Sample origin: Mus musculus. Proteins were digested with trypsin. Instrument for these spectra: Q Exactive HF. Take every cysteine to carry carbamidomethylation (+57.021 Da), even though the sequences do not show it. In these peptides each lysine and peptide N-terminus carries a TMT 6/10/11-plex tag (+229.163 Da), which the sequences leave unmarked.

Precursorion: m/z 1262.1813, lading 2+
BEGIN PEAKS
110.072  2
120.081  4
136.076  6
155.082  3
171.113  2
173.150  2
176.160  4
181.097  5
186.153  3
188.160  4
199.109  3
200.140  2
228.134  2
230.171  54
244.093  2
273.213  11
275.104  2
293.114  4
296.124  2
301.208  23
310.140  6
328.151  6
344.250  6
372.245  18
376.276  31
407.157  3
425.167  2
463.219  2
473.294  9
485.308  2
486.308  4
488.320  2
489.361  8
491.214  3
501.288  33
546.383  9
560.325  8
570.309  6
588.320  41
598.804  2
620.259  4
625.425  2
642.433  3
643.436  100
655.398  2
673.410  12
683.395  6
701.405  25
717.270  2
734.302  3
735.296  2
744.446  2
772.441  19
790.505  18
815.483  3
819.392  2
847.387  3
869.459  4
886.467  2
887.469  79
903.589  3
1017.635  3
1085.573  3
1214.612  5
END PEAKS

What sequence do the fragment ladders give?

Given a precursor m/z of 1262.1813 and a charge of 2+, the neutral mass equals 2522.348 Da.

y ions, from the C-terminus, starting at water plus a proton (19.018):
y1 376.276: +357.258 = K(+229.16)
y2 489.361: +113.085 = L/I
y3 546.383: +57.022 = G
y4 643.436: +97.053 = P
y5 790.505: +147.069 = F
y6 903.589: +113.084 = L/I
y7 1017.635: +114.046 = N
Going from the last y ion to the whole peptide (MH+): 1505.72 = an unresolved gap

b ladder (N-terminus first), start = proton (1.007):
b1 301.208: +300.201 = A with the terminal +229.16
b2 372.245: +71.037 = A
b3 501.288: +129.043 = E
b4 588.320: +87.032 = S
b5 701.405: +113.085 = L/I
b6 772.441: +71.036 = A
b7 887.469: +115.028 = D
b9 1085.573: +198.104 = a gap that could be P + T
b10 1214.612: +129.039 = E

Given the precursor mass, the b ion at 1214.612 and the y ion at 1017.635 break bonds that are 292.12 apart: a gap that could be E + Y

What the steps support is AAESLAD(198.104 Da)E(292.12 Da)NLFPGLK; they leave the rest open. Mass does not tell L from I, so L stands for either.

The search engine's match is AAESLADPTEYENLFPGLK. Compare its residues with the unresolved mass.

- PT: calculated 198.100, observed 198.104
- YE: calculated 292.106, observed 292.12
Its calculated mass is 2522.331 Da, and the precursor gives 2522.348.

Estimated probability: 0.99
Matched peaks:
120.081 Imm-F
136.076 Imm-Y
155.082 int PG
171.113 int GL
181.097 int PT-H2O
199.109 int PT
200.140 int NL-CO
228.134 int NL
230.171 cleaved tag
244.093 int EN
273.213 a1+
275.104 int EY-H2O
293.114 int EY
301.208 b1+
310.140 int PTE-H2O
328.151 int PTE
344.250 a2+
372.245 b2+
376.276 y1+
407.157 int YEN
473.294 a3+
489.361 y2+
491.214 int PTEY
501.288 b3+
546.383 y3+
560.325 a4+
570.309 b4-H2O+
588.320 b4+
620.259 int PTEYE
625.425 y4-H2O+
643.436 y4+
673.410 a5+
683.395 b5-H2O+
701.405 b5+
734.302 int PTEYEN
744.446 a6+
772.441 b6+
790.505 y5+
869.459 b7-H2O+
887.469 b7+
903.589 y6+
1017.635 y7+
1085.573 b9+
1214.612 b10+